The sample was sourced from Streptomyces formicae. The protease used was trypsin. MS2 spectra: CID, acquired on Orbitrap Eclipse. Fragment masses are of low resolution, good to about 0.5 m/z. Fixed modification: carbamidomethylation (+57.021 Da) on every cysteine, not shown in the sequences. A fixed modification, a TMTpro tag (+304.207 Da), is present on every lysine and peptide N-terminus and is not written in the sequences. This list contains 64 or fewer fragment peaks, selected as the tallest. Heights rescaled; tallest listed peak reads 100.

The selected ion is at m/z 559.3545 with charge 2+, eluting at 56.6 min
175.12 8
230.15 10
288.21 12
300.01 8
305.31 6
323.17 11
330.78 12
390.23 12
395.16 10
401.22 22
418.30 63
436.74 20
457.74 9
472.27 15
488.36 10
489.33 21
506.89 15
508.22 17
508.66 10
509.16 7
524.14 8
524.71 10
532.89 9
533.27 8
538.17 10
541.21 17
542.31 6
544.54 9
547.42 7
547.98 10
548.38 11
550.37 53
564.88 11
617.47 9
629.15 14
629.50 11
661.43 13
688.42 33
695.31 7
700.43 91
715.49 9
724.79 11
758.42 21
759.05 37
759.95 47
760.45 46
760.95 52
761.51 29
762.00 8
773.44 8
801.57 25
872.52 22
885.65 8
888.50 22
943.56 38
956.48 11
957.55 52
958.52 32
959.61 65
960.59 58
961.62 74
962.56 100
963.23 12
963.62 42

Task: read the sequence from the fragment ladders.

The precursor at m/z 559.3545, charge 2+, has a neutral mass of 1116.694 Da.

The y ladder begins at 19.018 (water plus a proton) and is read from the C-terminus:
y1 175.12: +156.10 = R
y 629.50: +454.38 = an unresolved gap
y 700.43: +70.93 = A
Step from the last y ion to MH+: 417.27 = L/I with the terminal +304.21

b ladder as read from the N-terminus, with a proton (1.007) as the base:
b1 418.30: +417.29 = L/I with the terminal +304.21
b2 489.33: +71.03 = A
b 617.47: +128.14 = a gap that may be Q, or A + G (this step gives no order)
b 688.42: +70.95 = A
b 801.57: +113.15 = L/I
b 872.52: +70.95 = A
b 943.56: +71.04 = A
Step from the last b ion to MH+ less water: 156.13 = R

Together the steps give LA<gap 128.14>ALAAR, with each open stretch written as its mass. Leu and Ile weigh the same, so both are written L.

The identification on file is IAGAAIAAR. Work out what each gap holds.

The gap of 128.14 is GA, calculated 128.059.
Total: 1116.694 Da calculated, 1116.694 Da from the precursor.

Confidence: confident
Matched peaks:
y1: 175.12
a1: 390.23
b1: 418.30
b2: 489.33
parent-H2O 2+: 550.37
b4: 617.47
y7: 629.50
b5: 688.42
y8: 700.43
b6: 801.57
b7: 872.52
b8: 943.56